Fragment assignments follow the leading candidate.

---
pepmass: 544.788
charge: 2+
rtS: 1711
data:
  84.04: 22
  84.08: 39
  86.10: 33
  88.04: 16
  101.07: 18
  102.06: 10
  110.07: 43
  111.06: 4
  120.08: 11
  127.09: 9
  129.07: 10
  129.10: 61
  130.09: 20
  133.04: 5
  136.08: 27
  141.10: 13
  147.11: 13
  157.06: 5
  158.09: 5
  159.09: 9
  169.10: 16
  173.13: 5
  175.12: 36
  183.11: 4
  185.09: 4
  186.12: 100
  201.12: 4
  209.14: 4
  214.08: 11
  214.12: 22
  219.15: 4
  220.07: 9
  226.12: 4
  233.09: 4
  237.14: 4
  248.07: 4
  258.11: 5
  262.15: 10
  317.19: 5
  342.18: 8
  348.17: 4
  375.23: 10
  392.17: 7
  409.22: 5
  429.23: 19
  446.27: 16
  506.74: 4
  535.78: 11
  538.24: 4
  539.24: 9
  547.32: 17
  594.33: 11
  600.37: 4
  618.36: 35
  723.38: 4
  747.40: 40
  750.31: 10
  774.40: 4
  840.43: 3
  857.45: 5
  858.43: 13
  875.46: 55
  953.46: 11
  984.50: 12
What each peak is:
- 175.12: y1
- 262.15: y2
- 375.23: y3
- 446.27: y4
- 547.32: y5
- 618.36: y6
- 747.40: y7
- 875.46: y8
- 214.12: b2
- 342.18: b3
- 158.09: y1-NH3
- 857.45: y8-H2O
- 858.43: y8-NH3
- 429.23: y8-H2O++
- 186.12: a2
- 535.78: precursor-H2O++
- 173.13: internal LS-CO
- 183.11: internal LS-H2O
- 201.12: internal LS
- 258.11: internal QE
- 84.04: immonium E-H2O
- 86.10: immonium L/I
- 101.07: immonium Q
- 102.06: immonium E
Call: NVQEATALSR
Certainty: secure
Other contenders: none found
PTMs: none
Calculated mass: 1087.5622 Da
Cleavages seen: 8 of 9
Order not fixed by the main ion series: N1-V2

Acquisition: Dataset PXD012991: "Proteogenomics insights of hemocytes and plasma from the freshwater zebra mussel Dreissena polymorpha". Origin (species): Dreissena polymorpha. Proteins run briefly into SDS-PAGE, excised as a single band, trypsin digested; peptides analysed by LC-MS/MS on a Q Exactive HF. Digestion: trypsin.